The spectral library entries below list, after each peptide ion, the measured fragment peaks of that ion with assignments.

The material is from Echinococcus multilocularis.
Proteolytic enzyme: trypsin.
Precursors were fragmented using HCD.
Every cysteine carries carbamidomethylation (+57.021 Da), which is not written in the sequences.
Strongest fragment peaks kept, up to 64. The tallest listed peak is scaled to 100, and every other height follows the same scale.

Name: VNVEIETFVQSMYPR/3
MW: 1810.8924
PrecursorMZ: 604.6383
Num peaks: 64
129.103 11
136.076 37 immonium Y
143.082 5
147.112 5
157.097 6
158.093 7 y1-NH3
159.091 9
169.097 12
173.092 5
173.129 11
175.119 39 y1
186.124 19 a2
197.092 11 b2-NH3
201.124 10 internal VE-CO
213.087 6
214.119 53 b2
215.140 9 internal EI-CO
216.099 6 internal QS
219.150 14
221.128 9
228.134 8 internal VQ
229.117 16 internal VE
235.109 5
243.134 10 internal EI
255.145 35 y2-NH3
268.165 6
272.173 45 y2
302.622 8
302.664 20
313.187 14 b3
326.171 7
343.160 15 internal NVE
360.157 7
382.182 19 y6-H2O++
391.194 5
397.208 6
399.210 6
418.210 6 y3-NH3
435.235 40 y3
437.205 9
442.229 11 b4
455.213 6
456.244 11 internal NVEI
459.221 5
504.277 6
518.282 8
555.310 9 b5
566.276 31 y4
567.815 6
653.307 100 y5
655.305 6
763.349 16 y6-H2O
764.339 25 y6-NH3
767.393 16 b7-H2O
768.386 5
781.366 88 y6
785.400 8 b7
803.430 9
815.395 6
880.431 29 y7
915.458 5
1027.502 7 y8
1128.560 6 y9
1173.573 8
Probability correct: 99%

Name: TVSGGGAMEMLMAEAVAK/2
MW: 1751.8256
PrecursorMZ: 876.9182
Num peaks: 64
128.107 5
129.102 29 y1-H2O
130.087 8 y1-NH3
133.044 4
136.076 10
147.113 14 y1
155.118 4
159.092 5
173.128 100 a2
175.119 10
187.143 8
189.087 4
199.108 6
200.139 4 y2-H2O
201.123 36 b2
204.135 4
215.140 6
217.082 7
218.150 19 y2
227.102 10
228.134 4
230.077 4
259.103 7 internal SGGG
261.091 5 internal ME
272.124 4 internal AEA
285.118 7
288.155 4 b3
302.145 6
302.629 7
302.674 5
312.130 7
317.219 7 y3
330.140 13
340.190 4
368.158 6
388.256 15 y4
403.165 4 internal MAEA
413.179 7
441.205 5 b6-H2O
443.169 5
461.182 5
494.238 5
512.248 8 b7-H2O
517.300 8 y5
533.248 7
572.214 5
583.335 9
588.337 15 y6
698.352 4
719.376 15 y7
721.263 4
774.366 8
774.853 5
826.417 19
832.465 17 y8
908.944 5
939.502 9
963.498 17 y9
1040.545 7
1092.541 17 y10
1186.524 4
1223.585 13 y11
1351.632 5 y13
1552.711 7 y16
Probability correct: 99%

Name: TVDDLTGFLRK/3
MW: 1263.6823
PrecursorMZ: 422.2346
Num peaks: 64
88.040 3 immonium D
101.071 14
110.072 4
115.087 3
120.081 18 immonium F
128.107 12
129.102 14 y1-H2O
130.087 3 y1-NH3
136.076 4
141.066 4 internal TG-H2O
141.102 2
143.118 2
147.113 5 y1
155.118 5
159.077 7 internal TG
171.113 2
173.128 100 a2
175.119 6
183.113 2 b2-H2O
185.056 8
187.071 3
187.107 2 internal VD-CO
187.144 5 internal LT-CO
193.097 2
199.180 4
201.123 16 b2
203.066 7 internal DD-CO
204.134 4
215.103 2 internal VD
215.139 5 internal LT
227.175 3
229.118 3 internal DL
231.061 14 internal DD
286.186 2 y2-NH3
288.203 3
302.651 5
303.215 3 y2
310.698 3 y5++
316.150 3 b3
317.219 5
330.128 6 internal VDD
344.144 4 internal DDL
361.221 8 y6++
416.297 6 y3
417.762 3 y7++
430.303 3
445.194 2 internal DDLT
446.274 2
474.282 2 internal GFLR
475.281 3 y8++
492.293 12
532.790 4 y9++
543.385 3
563.367 6 y4
575.327 3
593.342 11
603.366 4 y5-NH3
620.387 38 y5
626.362 2
656.472 2
703.423 2 y6-H2O
704.408 3 y6-NH3
721.435 39 y6
834.520 6 y7
Probability correct: 99%